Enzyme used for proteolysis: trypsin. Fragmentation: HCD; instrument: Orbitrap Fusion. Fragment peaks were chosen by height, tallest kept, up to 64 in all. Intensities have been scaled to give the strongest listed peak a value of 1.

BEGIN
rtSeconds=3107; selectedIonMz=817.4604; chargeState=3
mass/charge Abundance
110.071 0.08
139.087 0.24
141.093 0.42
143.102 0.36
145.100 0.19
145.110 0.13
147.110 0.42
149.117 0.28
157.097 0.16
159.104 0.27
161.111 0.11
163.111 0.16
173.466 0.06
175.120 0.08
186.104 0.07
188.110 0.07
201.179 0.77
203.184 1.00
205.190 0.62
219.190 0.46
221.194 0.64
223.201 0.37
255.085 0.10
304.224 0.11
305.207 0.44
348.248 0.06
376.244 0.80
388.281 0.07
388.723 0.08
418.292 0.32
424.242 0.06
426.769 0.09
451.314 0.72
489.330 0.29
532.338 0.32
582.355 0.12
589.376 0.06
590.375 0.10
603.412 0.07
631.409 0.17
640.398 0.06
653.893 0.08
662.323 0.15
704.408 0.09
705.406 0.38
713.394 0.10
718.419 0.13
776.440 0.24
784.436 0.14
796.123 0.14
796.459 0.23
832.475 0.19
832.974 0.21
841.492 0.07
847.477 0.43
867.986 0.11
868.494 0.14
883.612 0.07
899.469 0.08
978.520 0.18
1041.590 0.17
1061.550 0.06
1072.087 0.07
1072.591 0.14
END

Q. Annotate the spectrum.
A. a(1)+ = 348.248; b(1)+ = 376.244; y(1)+ = 451.314; b(2)+ = 489.330; b(3)+ = 590.375; b(4)+ = 705.406; b(5)+ = 776.440; precursor-CH4SO+++ = 796.123; precursor-CH4SO+++ 13C = 796.459; b(6)+ = 847.477; y(2)+ = 883.612; b(7)+ = 978.520; b(8)-CH4SO+ = 1061.550

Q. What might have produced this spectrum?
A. {"(+304.21)-AITDAAMM(+15.99)AEELK(+304.21)K(+304.21)": "very likely, 95%"}

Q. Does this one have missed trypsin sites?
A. Uncut after K13; total 1.

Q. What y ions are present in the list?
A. y1 and y2.

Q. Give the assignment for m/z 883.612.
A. The ion observed at m/z 883.612 is y(2)+. It represents the last 2 residues (KK), charge 1+.

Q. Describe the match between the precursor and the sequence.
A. The calculated value is m/z 817.4636, and the resulting error is -3.9 ppm.